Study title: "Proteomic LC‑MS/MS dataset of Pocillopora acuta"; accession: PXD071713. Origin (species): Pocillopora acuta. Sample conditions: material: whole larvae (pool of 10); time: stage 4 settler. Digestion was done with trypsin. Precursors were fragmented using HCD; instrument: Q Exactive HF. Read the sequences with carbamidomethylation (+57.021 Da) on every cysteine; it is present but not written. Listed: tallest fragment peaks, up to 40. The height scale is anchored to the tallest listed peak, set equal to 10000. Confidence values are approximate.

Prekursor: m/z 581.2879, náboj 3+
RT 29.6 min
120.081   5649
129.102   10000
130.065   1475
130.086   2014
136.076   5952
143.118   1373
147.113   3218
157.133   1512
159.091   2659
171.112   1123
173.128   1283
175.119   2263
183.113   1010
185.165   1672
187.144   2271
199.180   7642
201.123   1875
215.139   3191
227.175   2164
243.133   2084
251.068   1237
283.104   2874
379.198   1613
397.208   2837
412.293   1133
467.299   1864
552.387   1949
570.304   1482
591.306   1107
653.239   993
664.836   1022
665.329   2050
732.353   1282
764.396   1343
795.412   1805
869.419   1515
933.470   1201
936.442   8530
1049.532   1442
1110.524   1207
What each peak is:
120.081 imm F
129.102 y1-H2O
130.086 y1-NH3
136.076 imm Y
147.113 y1
283.104 b3-H2O
591.306 y10^2
664.836 y11^2
732.353 y6
869.419 y7
Candidate: EGNLFAIQHYGTTYK (prob. 90%)
Mods: none | Chemical formula: C80H116N20O24 | Share of listed intensity explained: 35% | Backbone bonds with an ion: 5 of 14 | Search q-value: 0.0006 | Order taken from the database: E1-L4, A6-Q8, Y10-Y14